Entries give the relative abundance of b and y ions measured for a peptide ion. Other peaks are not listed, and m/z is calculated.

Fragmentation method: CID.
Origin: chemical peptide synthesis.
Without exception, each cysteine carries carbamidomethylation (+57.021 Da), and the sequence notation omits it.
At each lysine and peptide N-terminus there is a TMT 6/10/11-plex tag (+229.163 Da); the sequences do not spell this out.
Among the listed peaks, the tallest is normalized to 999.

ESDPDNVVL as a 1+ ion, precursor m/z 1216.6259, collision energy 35
359.213 40 b1
446.245 50 b2
561.272 999 b3
656.361 30 y6
658.325 30 b4
771.388 10 y7
773.352 410 b5
858.420 20 y8
887.394 140 b6
986.463 290 b7
1085.531 190 b8

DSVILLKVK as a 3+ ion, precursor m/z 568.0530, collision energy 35
345.197 250 b1
376.276 656 y1
416.805 281 y3++
432.229 219 b2
473.347 312 y4++
475.344 624 y2
529.889 437 y5++
531.298 437 b3
586.431 437 y6++
614.407 937 b7++
635.965 94 y7++
644.382 375 b4
663.942 656 b8++
679.481 999 y8++
757.466 375 b5
832.602 125 y3
870.550 156 b6
945.686 94 y4
1058.770 62 y5
1171.854 31 y6

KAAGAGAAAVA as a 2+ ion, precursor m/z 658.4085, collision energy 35
429.284 20 b5++
457.795 30 b6++
493.313 120 b7++
528.832 370 b8++
564.351 999 b9++
587.428 20 b1
613.885 809 b10++
729.389 10 y10
857.561 10 b5
985.620 20 b7
1127.694 20 b9

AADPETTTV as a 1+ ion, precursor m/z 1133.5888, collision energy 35
372.244 50 b2
487.271 999 b3
647.325 40 y6
713.367 130 b5
814.414 80 b6
915.462 120 b7
1016.510 120 b8

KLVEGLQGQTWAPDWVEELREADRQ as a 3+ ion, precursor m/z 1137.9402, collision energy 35
400.294 20 b3++
418.204 10 y3
444.238 60 y7++
464.815 20 b4++
489.242 40 y4
493.326 40 b5++
508.760 70 y8++
549.868 30 b6++
573.281 10 y9++
587.428 130 b1
613.897 70 b7++
618.284 50 y5
622.815 20 y10++
642.408 90 b8++
700.512 100 b2
706.437 160 b9++
715.855 999 y11++
756.961 160 b10++
773.368 30 y12++
774.385 20 y6
799.581 120 b3
821.895 120 y13++
850.001 70 b11++
857.413 90 y14++
885.519 110 b12++
887.469 70 y7
928.623 300 b4
934.046 50 b13++
950.453 70 y15++
985.645 80 b5
991.559 150 b14++
1000.977 60 y16++
1016.512 70 y8
1065.006 150 y17++
1084.599 60 b15++
1093.517 110 y18++
1098.729 120 b6
1145.555 20 y9
1157.546 20 y19++
1198.654 50 b17++
1214.088 20 y20++
1226.787 120 b7
1242.599 340 y21++
1244.623 30 y10
1263.176 30 b18++
1283.809 50 b8
1307.120 20 y22++
1319.718 20 b19++
1356.654 70 y23++
1397.768 70 b20++
1411.867 110 b9
1413.196 160 y24++
1430.702 100 y11
1462.290 120 b21++
1497.808 40 b22++
1512.915 60 b10
1545.729 20 y12
1555.322 919 b23++
1633.372 10 b24++
1642.782 30 y13
1698.994 60 b11
1770.031 120 b12
1982.111 280 b14

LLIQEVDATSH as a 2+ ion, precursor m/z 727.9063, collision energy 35
243.109 227 y2
315.148 91 y6++
343.254 318 b1
344.156 182 y3
379.669 45 y7++
415.194 409 y4
443.699 182 y8++
456.338 318 b2
500.241 136 y9++
530.221 318 y5
569.422 590 b3
629.289 772 y6
697.481 818 b4
758.332 91 y7
826.524 772 b5
886.390 136 y8
925.592 590 b6
999.474 681 y9
1040.619 999 b7
1111.656 545 b8
1112.558 590 y10
1212.704 726 b9
1299.736 999 b10

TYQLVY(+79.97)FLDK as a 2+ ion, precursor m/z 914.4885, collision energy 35
331.218 120 b1
376.276 999 y1
491.303 190 y2
494.281 220 b2
603.822 10 y7++
604.387 180 y3
622.340 549 b3
735.424 480 b4
751.455 270 y4
834.492 539 b5
994.485 440 y5
1077.522 220 b6
1093.553 360 y6
1206.637 450 y7
1224.590 130 b7
1334.696 20 y8
1337.674 190 b8
1452.701 859 b9
1497.759 140 y9

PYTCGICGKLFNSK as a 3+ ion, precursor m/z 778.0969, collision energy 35
327.223 10 b1
376.276 210 y1
463.308 240 y2
490.286 200 b2
577.351 330 y3
591.334 160 b3
597.884 100 y6++
626.395 240 y7++
706.410 320 y8++
724.419 490 y4
748.394 999 b9++
751.365 180 b4
762.952 210 y9++
791.463 180 y10++
804.936 460 b10++
808.386 150 b5
837.503 370 y5
871.478 440 y11++
878.470 390 b11++
921.470 559 b6
935.491 410 b12++
979.007 190 b13++
1003.534 260 y13++
1081.501 280 b7
1138.522 50 b8
1194.761 30 y6
1251.782 90 y7
1411.813 50 y8
1495.780 10 b9
1581.919 10 y10
1741.949 10 y11